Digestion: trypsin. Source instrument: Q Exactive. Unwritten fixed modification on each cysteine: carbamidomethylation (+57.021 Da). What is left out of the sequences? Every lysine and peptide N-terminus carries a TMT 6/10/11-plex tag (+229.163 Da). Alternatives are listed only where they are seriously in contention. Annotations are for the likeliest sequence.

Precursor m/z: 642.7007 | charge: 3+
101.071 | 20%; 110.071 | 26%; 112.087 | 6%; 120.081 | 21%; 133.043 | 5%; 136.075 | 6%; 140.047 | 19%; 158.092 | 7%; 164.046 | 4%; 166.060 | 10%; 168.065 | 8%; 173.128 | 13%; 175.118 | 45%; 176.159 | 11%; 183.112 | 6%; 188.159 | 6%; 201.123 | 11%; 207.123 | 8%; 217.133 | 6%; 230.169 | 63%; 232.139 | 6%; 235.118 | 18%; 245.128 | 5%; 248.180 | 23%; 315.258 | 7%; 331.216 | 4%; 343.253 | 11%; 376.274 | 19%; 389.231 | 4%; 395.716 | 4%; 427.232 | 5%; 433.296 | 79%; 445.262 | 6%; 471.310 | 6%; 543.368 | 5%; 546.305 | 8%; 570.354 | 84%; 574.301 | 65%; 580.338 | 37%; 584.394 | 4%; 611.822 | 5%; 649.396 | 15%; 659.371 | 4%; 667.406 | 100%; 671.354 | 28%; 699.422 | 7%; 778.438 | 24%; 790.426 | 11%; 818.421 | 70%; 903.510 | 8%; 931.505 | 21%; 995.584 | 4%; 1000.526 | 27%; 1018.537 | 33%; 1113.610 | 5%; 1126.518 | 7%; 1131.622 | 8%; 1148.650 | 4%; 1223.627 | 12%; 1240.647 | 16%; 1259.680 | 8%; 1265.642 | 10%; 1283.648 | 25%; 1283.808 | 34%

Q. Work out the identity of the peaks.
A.
* 376.274 = y1 +K
* 433.296 = y2 +G
* 570.354 = y3 +H
* 667.406 = y4 +P
* 995.584 = y7 +SLQ
* 331.216 = b1 +T
* 445.262 = b2 +N
* 574.301 = b3 +E
* 671.354 = b4 +P
* 818.421 = b5 +F
* 931.505 = b6 +I
* 1018.537 = b7 +S
* 1131.622 = b8 +L
* 1259.680 = b9 +Q
* 649.396 = y4-H2O
* 778.438 = y5-NH3
* 1000.526 = b7-H2O
* 1113.610 = b8-H2O
* 546.305 = a3
* 790.426 = a5
* 903.510 = a6
* 173.128 = internal-IS-CO
* 183.112 = internal-IS-H2O
* 201.123 = internal-IS
* 207.123 = internal-PH-CO
* 217.133 = internal-PF-CO
* 235.118 = internal-PH
* 245.128 = internal-PF
* 101.071 = immonium Q
* 110.071 = immonium H
* 120.081 = immonium F
* 230.169 = whole tag

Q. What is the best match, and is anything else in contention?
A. TNEPFISLQPHGK - 0.99

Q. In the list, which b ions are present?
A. b1, b2, b3, b4, b5, b6, b7, b8 and b9.

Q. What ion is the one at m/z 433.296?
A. m/z 433.296 is due to y2, that is, the last 2 residues (GK), charge 1+.

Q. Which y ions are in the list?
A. y1, y2, y3, y4 and y7.

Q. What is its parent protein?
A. Laminin G domain-containing protein (NEMVEDRAFT_v1g245332, A7SHM6), residues 293 to 305.